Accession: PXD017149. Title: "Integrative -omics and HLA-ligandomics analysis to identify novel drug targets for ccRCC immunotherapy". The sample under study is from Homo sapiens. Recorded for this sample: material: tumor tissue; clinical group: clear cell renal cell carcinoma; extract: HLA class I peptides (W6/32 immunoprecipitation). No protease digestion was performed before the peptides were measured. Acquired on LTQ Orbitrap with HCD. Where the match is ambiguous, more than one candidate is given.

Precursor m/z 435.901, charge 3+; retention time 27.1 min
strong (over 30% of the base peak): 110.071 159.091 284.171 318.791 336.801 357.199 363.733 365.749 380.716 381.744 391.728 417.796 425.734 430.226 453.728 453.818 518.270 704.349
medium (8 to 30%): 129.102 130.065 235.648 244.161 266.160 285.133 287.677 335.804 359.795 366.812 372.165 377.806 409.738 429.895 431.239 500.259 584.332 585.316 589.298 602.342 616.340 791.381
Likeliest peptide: KRMVSWSFHK, 99%
Modifications: none
Monoisotopic mass: 1304.6812 Da
Bond coverage: 6 of 9
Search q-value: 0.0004
Source protein: Fibrinogen beta chain (FGB, P02675)
Position in protein: 2-11
Precursor neutral mass: 1304.681 Da
Order not shown by the fragments: R2-V4, H9-K10
Ions assigned: 284.171 (y2+), 431.239 (y3+), 518.270 (y4+), 704.349 (y5+), 791.381 (y6+), 589.298 (y9++), 602.342 (b5+), 129.102 (y1-H2O+), 266.160 (y2-H2O+), 500.259 (y4-H2O+), 584.332 (b5-H2O+), 585.316 (b5-NH3+), 429.895 (precursor-H2O+++), 430.226 (precursor-NH3+++), 372.165 (int SFH), 110.071 (H immonium), 159.091 (W immonium)